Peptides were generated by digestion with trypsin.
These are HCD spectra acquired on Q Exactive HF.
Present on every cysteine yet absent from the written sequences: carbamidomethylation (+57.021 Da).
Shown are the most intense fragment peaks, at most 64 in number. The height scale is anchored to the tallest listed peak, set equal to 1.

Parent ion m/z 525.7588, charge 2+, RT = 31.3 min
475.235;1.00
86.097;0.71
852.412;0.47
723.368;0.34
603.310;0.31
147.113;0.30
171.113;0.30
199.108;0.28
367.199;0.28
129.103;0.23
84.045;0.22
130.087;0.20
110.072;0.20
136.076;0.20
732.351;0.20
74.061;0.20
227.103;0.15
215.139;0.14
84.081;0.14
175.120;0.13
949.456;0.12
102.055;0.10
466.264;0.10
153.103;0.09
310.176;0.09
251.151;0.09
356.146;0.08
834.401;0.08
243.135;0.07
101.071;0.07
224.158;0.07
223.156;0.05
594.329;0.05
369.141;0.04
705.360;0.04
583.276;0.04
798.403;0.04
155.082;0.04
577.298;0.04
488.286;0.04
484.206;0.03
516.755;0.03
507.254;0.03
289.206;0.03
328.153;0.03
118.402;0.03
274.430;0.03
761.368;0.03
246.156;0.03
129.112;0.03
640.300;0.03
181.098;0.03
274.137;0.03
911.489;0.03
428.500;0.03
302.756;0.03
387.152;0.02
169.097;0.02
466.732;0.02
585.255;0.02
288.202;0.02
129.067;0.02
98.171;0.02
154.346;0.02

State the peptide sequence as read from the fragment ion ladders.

The precursor, m/z 525.7588 with charge state 2+, has neutral mass 1049.503 Da.

From the C-terminus, the y series, with water plus one proton (19.018) as its origin:
y1 147.113: +128.095 = K
y2 310.176: +163.063 = Y
y3 367.199: +57.023 = G
y4 466.264: +99.065 = V
y5 594.329: +128.065 = Q
y6 723.368: +129.039 = E
y7 852.412: +129.044 = E
y8 949.456: +97.044 = P
The last y ion falls 101.05 short of MH+, which corresponds to T

b ions in order from the N-terminus, measured from a proton (1.007):
b2 199.108: +198.101 = a mass that would fit P + T
b3 328.153: +129.045 = E
b5 585.255: +257.102 = a mass that would fit A + W, or C(+57.02) + P, or E + Q

Match: TPEEQVGYK, calculated mass 1049.503 Da.

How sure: 99%
Annotation: 74.06 is a1, 84.05 is imm. E-H2O, 84.08 is imm. K-NH3, 101.07 is imm. Q, 102.06 is imm. E, 129.10 is y1-H2O, 130.09 is y1-NH3, 136.08 is imm. Y, 147.11 is y1, 171.11 is a2, 181.10 is b2-H2O, 199.11 is b2, 227.10 is internal PE, 310.18 is y2, 328.15 is b3, 356.15 is internal PEE, 367.20 is y3, 369.14 is internal EEQ-H2O, 387.15 is internal EEQ, 466.26 is y4, 475.24 is y8 2+, 484.21 is internal PEEQ, 516.76 is prec-H2O 2+, 577.30 is y5-NH3, 583.28 is internal PEEQV, 585.26 is b5, 594.33 is y5, 640.30 is internal PEEQVG, 705.36 is y6-H2O, 723.37 is y6, 834.40 is y7-H2O, 852.41 is y7, 949.46 is y8